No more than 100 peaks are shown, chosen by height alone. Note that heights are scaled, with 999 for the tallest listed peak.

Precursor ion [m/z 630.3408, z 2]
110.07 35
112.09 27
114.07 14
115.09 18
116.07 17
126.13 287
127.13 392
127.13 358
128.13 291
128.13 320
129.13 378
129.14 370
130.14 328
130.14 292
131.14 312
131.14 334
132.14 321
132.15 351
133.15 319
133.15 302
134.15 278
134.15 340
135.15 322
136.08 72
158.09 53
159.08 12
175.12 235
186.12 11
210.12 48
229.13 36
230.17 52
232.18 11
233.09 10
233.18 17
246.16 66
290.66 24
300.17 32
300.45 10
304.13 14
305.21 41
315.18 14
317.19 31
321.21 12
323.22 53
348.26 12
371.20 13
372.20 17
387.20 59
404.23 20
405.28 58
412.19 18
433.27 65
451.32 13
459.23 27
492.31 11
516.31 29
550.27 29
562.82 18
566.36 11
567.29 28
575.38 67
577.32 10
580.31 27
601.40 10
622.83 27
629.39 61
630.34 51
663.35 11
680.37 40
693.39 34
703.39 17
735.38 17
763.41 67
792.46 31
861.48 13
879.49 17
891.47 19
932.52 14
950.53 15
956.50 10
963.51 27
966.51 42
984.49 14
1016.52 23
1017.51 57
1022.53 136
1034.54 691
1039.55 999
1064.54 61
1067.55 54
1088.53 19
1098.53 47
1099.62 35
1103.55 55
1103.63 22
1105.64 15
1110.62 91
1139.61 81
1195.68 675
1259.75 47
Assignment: (tmtpro)-QM(ox)IYSAAR 99%
Theoretical neutral mass: 1258.6664 Da
Source protein: Protein PRRC1 (PRRC1, Q96M27)
Position in protein: 423-430
Taxon: Homo sapiens
Measured neutral mass: 1258.667 Da
Residues whose order the peaks leave open: none
Matched peaks: y1 +R at 175.12, y2 +A at 246.16, y3 +A at 317.19, y4 +S at 404.23, y5 +Y at 567.29, y6 +I at 680.37, b1 +(tmtpro)-Q at 433.27, b2 +M(ox) at 580.31, b3 +I at 693.39, y1-NH3 at 158.09, y2-NH3 at 229.13, y3-NH3 at 300.17, y4-NH3 at 387.20, y5-NH3 at 550.27, y6-NH3 at 663.35, y7-CH4SO at 763.41, b2-CH4SO at 516.31, b3-CH4SO at 629.39, b4-CH4SO at 792.46, b5-CH4SO at 879.49, b6-CH4SO at 950.53, b7-H2O at 1067.55, a1 at 405.28, parent++ at 630.34, Imm-R-NH3 at 112.09, Imm-Y at 136.08, tag ion at 305.21, reporter ion at 126.13, reporter ion at 127.13, reporter ion at 127.13, reporter ion at 128.13, reporter ion at 128.13, reporter ion at 129.13, reporter ion at 129.14, reporter ion at 130.14, reporter ion at 130.14, reporter ion at 131.14, reporter ion at 131.14, reporter ion at 132.14, reporter ion at 132.15, reporter ion at 133.15, reporter ion at 133.15, reporter ion at 134.15, reporter ion at 134.15, reporter ion at 135.15

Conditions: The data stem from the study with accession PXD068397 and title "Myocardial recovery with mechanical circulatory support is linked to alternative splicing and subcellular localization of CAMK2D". organism=Homo sapiens. The proteins underwent trypsin digestion. Analysis was carried out on Q Exactive HF-X. Where isotope peaks gave a fragment's charge, it was converted to its singly charged m/z.